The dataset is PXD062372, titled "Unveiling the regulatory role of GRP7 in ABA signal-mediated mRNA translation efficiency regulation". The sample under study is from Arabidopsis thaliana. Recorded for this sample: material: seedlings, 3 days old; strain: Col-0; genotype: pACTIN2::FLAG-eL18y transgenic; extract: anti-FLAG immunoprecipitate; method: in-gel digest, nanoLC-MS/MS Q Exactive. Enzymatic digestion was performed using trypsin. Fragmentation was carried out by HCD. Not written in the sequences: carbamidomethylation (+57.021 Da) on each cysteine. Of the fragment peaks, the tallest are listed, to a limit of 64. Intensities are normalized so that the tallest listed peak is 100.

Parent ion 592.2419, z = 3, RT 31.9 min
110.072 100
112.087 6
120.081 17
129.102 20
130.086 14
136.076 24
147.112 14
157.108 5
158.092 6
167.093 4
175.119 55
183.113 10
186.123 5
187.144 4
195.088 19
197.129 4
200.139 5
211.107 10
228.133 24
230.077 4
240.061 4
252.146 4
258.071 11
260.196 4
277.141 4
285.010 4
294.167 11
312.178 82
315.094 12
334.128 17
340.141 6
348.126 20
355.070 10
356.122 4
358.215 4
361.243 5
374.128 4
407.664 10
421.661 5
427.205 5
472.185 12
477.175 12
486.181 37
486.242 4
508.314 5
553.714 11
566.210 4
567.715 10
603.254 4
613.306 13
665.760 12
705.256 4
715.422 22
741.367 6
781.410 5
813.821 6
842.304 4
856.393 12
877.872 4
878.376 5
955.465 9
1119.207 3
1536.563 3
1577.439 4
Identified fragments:
m/z 175.119: y1 +R
m/z 312.178: y2 +H
m/z 427.205: y3 +D
m/z 195.088: b2 +HG
m/z 348.126: b6^2
m/z 421.661: b7^2 +F
m/z 486.181: b8^2 +E
m/z 567.715: b9^2 +Y
m/z 157.108: y1-H2O
m/z 158.092: y1-NH3
m/z 294.167: y2-H2O
m/z 340.141: b3-H2O
m/z 477.175: b8-H2O^2
m/z 665.760: b11-H2O^2
m/z 167.093: a2
m/z 110.072: H immonium
m/z 112.087: R-NH3 immonium
m/z 120.081: F immonium
m/z 136.076: Y immonium
Leading candidate: HGYIGEFEYVDDHR with a calcium ion in place of two protons (+37.947 Da); the site is not settled
Chance of being right: 0.90
Also possible: none close